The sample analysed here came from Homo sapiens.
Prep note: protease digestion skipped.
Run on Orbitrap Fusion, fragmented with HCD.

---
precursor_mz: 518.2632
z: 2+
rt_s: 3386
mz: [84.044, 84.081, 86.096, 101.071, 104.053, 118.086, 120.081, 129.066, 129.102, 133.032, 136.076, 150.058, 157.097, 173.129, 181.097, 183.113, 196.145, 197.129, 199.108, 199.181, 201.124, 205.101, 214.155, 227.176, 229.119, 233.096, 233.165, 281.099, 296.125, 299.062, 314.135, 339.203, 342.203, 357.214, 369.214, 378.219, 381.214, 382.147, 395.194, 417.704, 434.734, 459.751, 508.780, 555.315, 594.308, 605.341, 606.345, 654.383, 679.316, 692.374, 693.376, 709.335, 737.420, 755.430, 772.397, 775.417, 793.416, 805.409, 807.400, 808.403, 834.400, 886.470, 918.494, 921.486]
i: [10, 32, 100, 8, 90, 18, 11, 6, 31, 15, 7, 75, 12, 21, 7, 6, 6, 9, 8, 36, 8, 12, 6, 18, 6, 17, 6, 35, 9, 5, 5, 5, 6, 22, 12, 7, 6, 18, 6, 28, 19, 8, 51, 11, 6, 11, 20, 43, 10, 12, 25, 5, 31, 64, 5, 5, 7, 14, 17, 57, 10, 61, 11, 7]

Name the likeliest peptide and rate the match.
KIDPTVTMM (prob. 0.98)

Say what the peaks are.
imm(K-NH3) 84.081
imm(L/I) 86.096
imm(M) 104.053
y1+ 150.058
internal TV-CO 173.129
internal PT-H2O 181.097
internal TV-H2O 183.113
internal PT 199.108
internal TV 201.124
internal TM-CO 205.101
internal ID 229.119
internal TM 233.096
y2+ 281.099
internal DPT-H2O 296.125
internal DPT 314.135
b3-H2O+ 339.203
b3+ 357.214
b7-H2O++ 369.214
b7++ 378.219
y3+ 382.147
b8-H2O++ 434.734
b5+ 555.315
b6+ 654.383
y6+ 679.316
b7-H2O+ 737.420
b7+ 755.430
b8+ 886.470

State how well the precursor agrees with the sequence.
Error -2.1 ppm vs. calculated m/z 518.2643.